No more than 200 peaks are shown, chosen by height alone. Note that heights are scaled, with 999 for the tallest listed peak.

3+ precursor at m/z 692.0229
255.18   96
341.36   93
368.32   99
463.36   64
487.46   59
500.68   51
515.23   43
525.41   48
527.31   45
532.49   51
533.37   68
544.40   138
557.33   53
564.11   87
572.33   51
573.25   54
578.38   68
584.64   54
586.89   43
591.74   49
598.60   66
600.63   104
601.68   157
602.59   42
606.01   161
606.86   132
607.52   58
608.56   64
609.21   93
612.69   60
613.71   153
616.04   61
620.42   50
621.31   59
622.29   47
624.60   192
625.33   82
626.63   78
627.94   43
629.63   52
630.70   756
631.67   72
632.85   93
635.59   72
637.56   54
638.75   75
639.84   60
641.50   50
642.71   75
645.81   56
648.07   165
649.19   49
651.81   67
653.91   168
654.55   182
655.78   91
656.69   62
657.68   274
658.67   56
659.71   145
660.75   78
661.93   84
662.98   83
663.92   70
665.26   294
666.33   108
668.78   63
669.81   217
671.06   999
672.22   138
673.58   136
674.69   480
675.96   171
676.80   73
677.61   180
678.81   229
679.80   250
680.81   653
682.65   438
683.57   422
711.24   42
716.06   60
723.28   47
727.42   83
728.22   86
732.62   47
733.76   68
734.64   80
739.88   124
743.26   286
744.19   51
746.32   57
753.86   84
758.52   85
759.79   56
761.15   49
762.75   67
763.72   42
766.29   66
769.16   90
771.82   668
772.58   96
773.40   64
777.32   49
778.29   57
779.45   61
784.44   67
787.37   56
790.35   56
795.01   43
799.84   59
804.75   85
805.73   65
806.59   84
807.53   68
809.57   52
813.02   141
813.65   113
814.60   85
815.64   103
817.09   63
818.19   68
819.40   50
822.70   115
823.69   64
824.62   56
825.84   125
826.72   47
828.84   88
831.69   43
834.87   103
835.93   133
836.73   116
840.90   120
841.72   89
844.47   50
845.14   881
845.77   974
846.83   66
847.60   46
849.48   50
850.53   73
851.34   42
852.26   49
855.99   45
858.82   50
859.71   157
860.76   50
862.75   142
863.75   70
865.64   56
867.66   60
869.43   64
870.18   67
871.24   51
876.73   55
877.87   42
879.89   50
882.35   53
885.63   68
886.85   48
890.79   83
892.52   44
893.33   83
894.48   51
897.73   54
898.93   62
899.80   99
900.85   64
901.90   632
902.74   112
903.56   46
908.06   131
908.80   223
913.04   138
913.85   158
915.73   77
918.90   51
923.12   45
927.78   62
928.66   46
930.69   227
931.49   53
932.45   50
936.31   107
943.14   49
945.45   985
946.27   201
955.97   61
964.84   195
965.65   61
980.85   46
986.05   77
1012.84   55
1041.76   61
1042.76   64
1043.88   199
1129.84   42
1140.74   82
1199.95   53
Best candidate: NASIFGHSM(+15.99)GGHGALTIFLK (99%)
Modified residues: oxidation on M9
Formula: C93H144N26O26S
Calculated monoisotopic mass: 2073.0466 Da
Mass error: +0.1 ppm
Matched intensity: 24%
Bond coverage: 8 of 19
Residues whose order the peaks leave open: N1-A2, G6-H7, S8-A14, T16-F18, L19-K20
Assigned peaks: b3-H2O = 255.18; y5 = 621.31; y12^2 or y18^3 = 630.70; b14^2 = 671.06; y13^2 = 674.69; b7 or b15^2 = 727.42; y15^2 = 771.82; y16^2 = 845.14; y17^2 = 901.90; b18^2 = 908.06; y18^2 = 945.45

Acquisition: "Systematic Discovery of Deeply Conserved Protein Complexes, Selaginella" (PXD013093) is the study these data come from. The sample material stems from Selaginella moellendorffii. Experimental condition: run type: fraction series; material: green tissue; extract: native protein extract, size exclusion chromatography; fraction: SEC fraction 23. The enzyme used for digestion was trypsin. Spectra from Orbitrap Fusion Lumos. The fragment scans are low resolution (about ±0.5 m/z).